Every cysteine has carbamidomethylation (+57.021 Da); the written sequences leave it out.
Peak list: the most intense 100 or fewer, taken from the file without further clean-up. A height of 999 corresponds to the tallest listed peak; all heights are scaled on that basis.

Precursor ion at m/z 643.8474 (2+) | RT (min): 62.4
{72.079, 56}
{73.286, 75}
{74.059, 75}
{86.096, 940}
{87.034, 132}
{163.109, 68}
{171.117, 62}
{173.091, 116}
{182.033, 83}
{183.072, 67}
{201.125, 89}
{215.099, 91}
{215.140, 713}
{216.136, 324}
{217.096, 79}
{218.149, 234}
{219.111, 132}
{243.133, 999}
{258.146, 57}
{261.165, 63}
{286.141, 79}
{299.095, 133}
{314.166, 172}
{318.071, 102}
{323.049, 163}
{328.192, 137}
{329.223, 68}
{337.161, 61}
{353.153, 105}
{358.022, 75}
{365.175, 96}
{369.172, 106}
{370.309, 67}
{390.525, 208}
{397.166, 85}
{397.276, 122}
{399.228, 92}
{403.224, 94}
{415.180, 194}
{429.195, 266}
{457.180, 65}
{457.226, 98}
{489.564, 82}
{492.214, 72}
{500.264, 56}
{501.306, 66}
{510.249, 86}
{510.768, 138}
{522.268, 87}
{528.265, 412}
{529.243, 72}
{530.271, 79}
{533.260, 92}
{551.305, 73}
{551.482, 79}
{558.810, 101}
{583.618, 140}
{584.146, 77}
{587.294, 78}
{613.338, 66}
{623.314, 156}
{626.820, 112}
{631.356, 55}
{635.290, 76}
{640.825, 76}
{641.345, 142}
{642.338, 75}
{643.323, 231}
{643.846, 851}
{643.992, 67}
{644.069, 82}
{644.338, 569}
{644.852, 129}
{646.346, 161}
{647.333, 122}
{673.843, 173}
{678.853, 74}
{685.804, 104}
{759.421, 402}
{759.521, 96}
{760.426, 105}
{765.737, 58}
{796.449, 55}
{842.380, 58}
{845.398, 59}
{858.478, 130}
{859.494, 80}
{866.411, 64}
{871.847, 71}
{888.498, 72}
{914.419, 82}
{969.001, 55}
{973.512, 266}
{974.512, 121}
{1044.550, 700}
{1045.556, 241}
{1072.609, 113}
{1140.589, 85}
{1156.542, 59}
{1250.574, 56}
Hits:
- LEADVILDEAAK [0.99]
Elemental formula: C56H95N13O21
Monoisotopic mass: 1285.6765 Da
Mass error: +2.9 ppm
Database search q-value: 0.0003
Protein: DJ-1/PfpI domain-containing protein (L484_018673, W9S9W0)
Protein positions: 260-271
Measured neutral mass: 1285.680 Da
Fragment annotation: immonium V = 72.079; immonium L/I = 86.096; y2-NH3 = 201.125; a2 = 215.140; y2 = 218.149; b2 = 243.133; b3 = 314.166; int. EADV = 415.180; b4 = 429.195; b5-H2O = 510.249; b5 = 528.265; y5 = 533.260; y11 2+ = 587.294; b6 = 641.345; parent 2+ = 643.846; y6 = 646.346; y7 = 759.421; y7 iso1 = 760.426; y8 = 858.478; y9 = 973.512; y9 iso1 = 974.512; y10 = 1044.550; y10 iso1 = 1045.556; b11 = 1140.589

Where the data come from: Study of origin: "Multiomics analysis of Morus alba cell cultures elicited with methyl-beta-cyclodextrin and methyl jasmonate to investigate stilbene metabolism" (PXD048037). Taxon: Morus alba. Sample details: material: suspension culture cells; extract: total protein, phenol extraction, tryptic digest. Peptides were produced with trypsin as the protease. Precursors were fragmented using CID; instrument: 6550 iFunnel Q-TOF LC/MS.